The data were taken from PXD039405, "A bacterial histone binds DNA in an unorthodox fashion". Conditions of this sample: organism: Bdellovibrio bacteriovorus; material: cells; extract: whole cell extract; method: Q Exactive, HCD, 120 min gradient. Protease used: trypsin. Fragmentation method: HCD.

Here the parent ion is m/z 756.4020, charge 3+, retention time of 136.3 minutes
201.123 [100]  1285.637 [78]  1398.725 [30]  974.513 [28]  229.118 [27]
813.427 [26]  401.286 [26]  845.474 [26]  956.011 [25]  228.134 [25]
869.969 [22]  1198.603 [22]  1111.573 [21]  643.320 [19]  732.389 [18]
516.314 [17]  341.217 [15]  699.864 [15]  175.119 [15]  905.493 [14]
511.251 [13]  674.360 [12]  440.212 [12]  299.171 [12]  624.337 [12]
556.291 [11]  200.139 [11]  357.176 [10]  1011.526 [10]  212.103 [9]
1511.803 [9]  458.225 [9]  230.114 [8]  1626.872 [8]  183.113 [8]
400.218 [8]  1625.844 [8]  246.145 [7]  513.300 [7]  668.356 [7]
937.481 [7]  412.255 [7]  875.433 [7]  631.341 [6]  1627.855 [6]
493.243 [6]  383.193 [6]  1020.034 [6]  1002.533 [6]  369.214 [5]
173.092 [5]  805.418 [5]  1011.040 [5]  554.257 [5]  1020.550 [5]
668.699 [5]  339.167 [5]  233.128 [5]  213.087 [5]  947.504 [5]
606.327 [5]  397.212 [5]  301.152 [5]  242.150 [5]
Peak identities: 175.119: y1 +R | 401.286: y3 +LL | 516.314: y4 +D | 631.341: y5 +D | 732.389: y6 +T | 845.474: y7 +L | 974.513: y8 +E | 1111.573: y9 +H | 556.291: y9++ | 1198.603: y10 +S | 1285.637: y11 +S | 643.320: y11++ | 1398.725: y12 +I | 699.864: y12++ | 1511.803: y13 +L | 1625.844: y14 +N | 813.427: y14++ | 869.969: y15++ +I | 905.493: y16++ +A | 956.011: y17++ +T | 1020.034: y18++ +Q | 229.118: b2 +DL | 357.176: b3 +Q | 458.225: b4 +T | 947.504: y17-NH3++ | 1011.040: y18-H2O++ | 1011.526: y18-NH3++ | 339.167: b3-H2O | 440.212: b4-H2O | 511.251: b5-H2O | 624.337: b6-H2O | 201.123: a2 | 173.092: internal TA | 200.139: internal IN-CO | 212.103: internal QT-H2O | 228.134: internal IN | 230.114: internal QT | 242.150: internal LQ | 299.171: internal AIN | 301.152: internal QTA | 341.217: internal INL | 400.218: internal TAIN | 412.255: internal AINL
Sequence: DLQTAINLISSHELTDDLLR
Estimated confidence: very strong, 99%
Mods: none | Formula: C97H163N27O35 | Monoisotopic mass: 2266.1805 Da | Matched intensity: 85% | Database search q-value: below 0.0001 | From protein: Sensory/regulatory protein RpfC (Bd0596, Q6MQ84) | Organism: Bdellovibrio bacteriovorus | Precursor neutral mass: 2266.184 Da | Stretches of unproven order: D1-L2